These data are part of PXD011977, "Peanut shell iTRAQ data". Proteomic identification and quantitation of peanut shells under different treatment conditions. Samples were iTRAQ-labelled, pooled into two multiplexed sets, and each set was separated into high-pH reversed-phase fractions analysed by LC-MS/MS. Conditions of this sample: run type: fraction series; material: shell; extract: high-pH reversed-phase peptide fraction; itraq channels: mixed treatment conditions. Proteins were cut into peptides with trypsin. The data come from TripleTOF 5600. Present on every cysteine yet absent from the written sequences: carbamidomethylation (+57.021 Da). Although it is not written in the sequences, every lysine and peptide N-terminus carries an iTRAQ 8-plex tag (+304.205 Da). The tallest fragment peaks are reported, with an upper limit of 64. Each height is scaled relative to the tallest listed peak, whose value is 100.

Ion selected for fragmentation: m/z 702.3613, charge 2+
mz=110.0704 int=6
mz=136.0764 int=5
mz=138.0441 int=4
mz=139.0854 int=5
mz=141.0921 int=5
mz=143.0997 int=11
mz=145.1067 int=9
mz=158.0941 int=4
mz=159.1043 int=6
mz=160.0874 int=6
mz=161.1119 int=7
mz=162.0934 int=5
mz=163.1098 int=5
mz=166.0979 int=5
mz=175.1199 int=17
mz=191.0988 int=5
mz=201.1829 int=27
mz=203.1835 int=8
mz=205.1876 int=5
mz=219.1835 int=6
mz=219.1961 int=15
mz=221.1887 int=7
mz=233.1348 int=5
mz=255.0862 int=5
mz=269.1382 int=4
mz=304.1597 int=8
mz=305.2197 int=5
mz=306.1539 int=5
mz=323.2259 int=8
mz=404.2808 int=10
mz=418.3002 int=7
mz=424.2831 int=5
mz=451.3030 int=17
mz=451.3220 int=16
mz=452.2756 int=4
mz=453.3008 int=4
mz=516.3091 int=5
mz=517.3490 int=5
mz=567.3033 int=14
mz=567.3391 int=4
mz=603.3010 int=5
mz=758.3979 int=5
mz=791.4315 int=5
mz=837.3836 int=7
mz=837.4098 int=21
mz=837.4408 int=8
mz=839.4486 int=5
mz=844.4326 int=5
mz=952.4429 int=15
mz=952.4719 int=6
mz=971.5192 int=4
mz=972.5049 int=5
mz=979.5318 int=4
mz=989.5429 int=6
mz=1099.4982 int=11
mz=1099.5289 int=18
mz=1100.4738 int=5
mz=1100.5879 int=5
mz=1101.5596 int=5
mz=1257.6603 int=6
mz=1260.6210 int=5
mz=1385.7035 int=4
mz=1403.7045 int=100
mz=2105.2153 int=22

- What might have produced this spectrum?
  1. FN[Deamidated]SFAVEER: 99%

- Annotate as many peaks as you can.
  158.0941  y1-NH3
175.1199  y1
304.1597  y2
424.2831  a1
452.2756  b1
567.3033  b2
603.3010  y5
837.4098  y7
952.4429  y8
971.5192  b6
1403.7045  precursor

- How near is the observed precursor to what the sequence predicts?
  The mass error is +3.2 ppm, as the calculated m/z is 702.3591.

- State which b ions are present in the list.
  b1, b2 and b6.